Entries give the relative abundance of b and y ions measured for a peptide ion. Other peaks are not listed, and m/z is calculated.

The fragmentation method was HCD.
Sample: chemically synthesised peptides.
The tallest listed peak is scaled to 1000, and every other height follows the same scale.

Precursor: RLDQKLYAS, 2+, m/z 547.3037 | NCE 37
106.050 103 <y1>,
177.087 174 <y2>,
270.192 75 <b2>,
321.190 50 <b5^2>,
340.150 63 <y3>,
377.732 530 <b6^2>,
385.219 978 <b3>,
459.264 199 <b7^2>,
494.782 37 <b8^2>,
513.278 543 <b4>,
581.329 17 <y5>,
641.373 1000 <b5>,
754.457 447 <b6>,
917.520 81 <b7>

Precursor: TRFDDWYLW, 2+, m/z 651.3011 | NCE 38
205.097 556 <y1>,
258.156 42 <b2>,
318.143 8 <b5^2>,
318.181 171 <y2>,
405.224 11 <b3>,
411.182 16 <b6^2>,
520.251 194 <b4>,
635.278 1000 <b5>,
821.358 576 <b6>,
984.421 599 <b7>,
1097.505 128 <b8>

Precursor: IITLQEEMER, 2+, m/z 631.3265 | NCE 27
175.119 75 <y1>,
227.175 308 <b2>,
304.162 23 <y2>,
328.223 136 <b3>,
411.177 53 <y6^2>,
435.202 45 <y3>,
441.307 13 <b4>,
467.719 20 <y7^2>,
518.242 66 <y8^2>,
564.245 71 <y4>,
569.366 9 <b5>,
574.784 22 <y9^2>,
693.287 196 <y5>,
698.408 5 <b6>,
821.346 376 <y6>,
827.451 6 <b7>,
934.430 224 <y7>,
1035.478 1000 <y8>,
1148.562 68 <y9>

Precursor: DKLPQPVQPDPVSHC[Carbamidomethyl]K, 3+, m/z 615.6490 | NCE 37
147.113 33 <y1>,
227.637 9 <b4^2>,
244.129 232 <b2>,
291.666 118 <b5^2>,
307.143 302 <y2>,
340.192 162 <b6^2>,
357.213 325 <b3>,
364.181 200 <y6^2>,
389.727 23 <b7^2>,
421.695 11 <y7^2>,
444.202 267 <y3>,
454.266 67 <b4>,
470.221 46 <y8^2>,
531.234 446 <y4>,
582.325 508 <b5>,
630.303 101 <y5>,
632.311 36 <y11^2>,
679.377 24 <b6>,
727.356 1000 <y6>,
744.867 8 <y13^2>,
778.446 116 <b7>,
801.409 6 <y14^2>,
842.383 73 <y7>,
906.504 37 <b8>,
939.435 403 <y8>,
1067.494 11 <y9>,
1118.584 14 <b10>,
1166.562 14 <y10>,
1263.615 80 <y11>

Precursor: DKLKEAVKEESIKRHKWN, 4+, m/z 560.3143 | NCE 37
133.061 1000 <y1>,
244.129 506 <b2>,
307.679 32 <b5^2>,
319.140 267 <y2>,
343.198 85 <b6^2>,
357.213 327 <b3>,
434.749 60 <y6^2>,
447.235 168 <y3>,
456.779 39 <b8^2>,
485.308 79 <b4>,
485.600 222 <y11^3>,
491.291 50 <y7^2>,
518.623 53 <y12^3>,
521.301 113 <b9^2>,
534.807 199 <y8^2>,
542.302 134 <y13^3>,
552.321 54 <b14^3>,
585.316 86 <y14^3>,
585.822 55 <b10^2>,
599.328 402 <y9^2>,
614.351 92 <b5>,
628.015 617 <y15^3>,
640.706 197 <b16^3>,
663.849 814 <y10^2>,
665.709 499 <y16^3>,
685.388 254 <b6>,
702.732 50 <b17^3>,
727.897 765 <y11^2>,
740.395 140 <y5>,
777.431 153 <y12^2>,
784.456 213 <b7>,
812.950 276 <y13^2>,
868.490 226 <y6>,
877.471 468 <y14^2>,
981.574 42 <y7>,
1068.606 53 <y8>

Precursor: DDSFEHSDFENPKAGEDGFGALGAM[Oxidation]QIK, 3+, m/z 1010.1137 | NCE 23
147.113 246 <y1>,
260.197 219 <y2>,
318.093 243 <b3>,
535.291 163 <y4>,
594.204 181 <b5>,
663.349 576 <y6>,
731.263 473 <b6>,
774.815 187 <b13^2>,
776.433 370 <y7>,
810.334 707 <b14^2>,
818.295 246 <b7>,
853.433 807 <y17^2>,
903.366 374 <b16^2>,
904.492 422 <y9>,
910.454 436 <y18^2>,
960.880 1000 <b17^2>,
1048.510 319 <y20^2>,
1051.560 303 <y10>,
1108.582 726 <y11>,
1149.539 345 <y22^2>,
1209.433 437 <b10>,
1218.068 382 <y23^2>,
1223.609 338 <y12>,
1323.476 630 <b11>,
1409.673 517 <y14>